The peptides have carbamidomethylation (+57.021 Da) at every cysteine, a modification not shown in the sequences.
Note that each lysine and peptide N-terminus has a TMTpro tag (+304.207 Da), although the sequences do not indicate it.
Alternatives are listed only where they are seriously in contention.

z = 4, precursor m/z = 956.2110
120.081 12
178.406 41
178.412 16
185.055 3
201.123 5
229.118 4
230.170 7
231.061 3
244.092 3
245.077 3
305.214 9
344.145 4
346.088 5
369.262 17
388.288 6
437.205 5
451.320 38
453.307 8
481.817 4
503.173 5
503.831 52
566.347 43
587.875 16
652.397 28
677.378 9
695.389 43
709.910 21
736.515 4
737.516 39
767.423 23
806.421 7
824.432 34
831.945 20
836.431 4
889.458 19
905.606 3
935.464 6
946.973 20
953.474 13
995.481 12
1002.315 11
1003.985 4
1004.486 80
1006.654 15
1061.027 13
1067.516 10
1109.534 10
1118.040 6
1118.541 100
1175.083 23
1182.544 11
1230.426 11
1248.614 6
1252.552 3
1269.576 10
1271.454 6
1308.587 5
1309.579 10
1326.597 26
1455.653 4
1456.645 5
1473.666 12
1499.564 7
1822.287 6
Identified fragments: y1 +K at 451.320 | y2 +D at 566.347 | y3 +E at 695.389 | y4 +E at 824.432 | y5 +E at 953.474 | y6 +N at 1067.516 | y7 +D at 1182.544 | y8 +S at 1269.576 | y9 +G at 1326.597 | y10 +F at 1473.666 | b1 +K at 737.516 | b1++ at 369.262 | b3 +PA at 905.606 | b3++ at 453.307 | b4 +T at 1006.654 | b4++ at 503.831 | b6++ +PA at 587.875 | b7++ +E at 652.397 | b8++ +D at 709.910 | b9++ +D at 767.423 | b10++ +E at 831.945 | b11++ +D at 889.458 | b12++ +D at 946.973 | b13++ +D at 1004.486 | b14++ +I at 1061.027 | b15++ +D at 1118.541 | b16++ +L at 1175.083 | b17++ +F at 1248.614 | y3-H2O at 677.378 | y4-H2O at 806.421 | y5-H2O at 935.464 | y8-NH3 at 1252.552 | y9-H2O at 1308.587 | y9-NH3 at 1309.579 | y10-H2O at 1455.653 | y10-NH3 at 1456.645 | b13-H2O++ at 995.481 | b15-H2O++ at 1109.534 | internal-DI-CO at 201.123 | internal-DI at 229.118 | internal-DD at 231.061 | internal-NE at 244.092 | internal-ED at 245.077 | internal-DDI at 344.145 | internal-DDD at 346.088 | immonium F at 120.081 | tag ion at 305.214
Proposed peptides:
  KPATPAEDDEDDDIDLFGSDNEEEDK (prob. 0.99)
Molecular formula: C143[13C]21H252N32[15N]6O65
Calculated mass: 3820.8108 Da
Precursor mass error: +1.1 ppm
Intensity explained: 86%
Backbone bonds with an ion: 23 of 25
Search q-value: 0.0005
Protein's organism: Homo sapiens
Precursor neutral mass: 3820.815 Da
Order not fixed by the main ion series: P2-A3, P5-A6

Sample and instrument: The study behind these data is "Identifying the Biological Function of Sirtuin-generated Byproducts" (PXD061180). Taxonomy: Homo sapiens. Recorded for this sample: strain: HCT116; material: cell lysate; extract: soluble fraction after 48-58 °C heat gradient; multiplexed treatments: water control, O-acetyl-ADP-ribose, ADP-ribose, nicotinamide, NAD, AMP (1 mM each). The enzyme used for digestion was trypsin. Acquired on Orbitrap Fusion Lumos with HCD.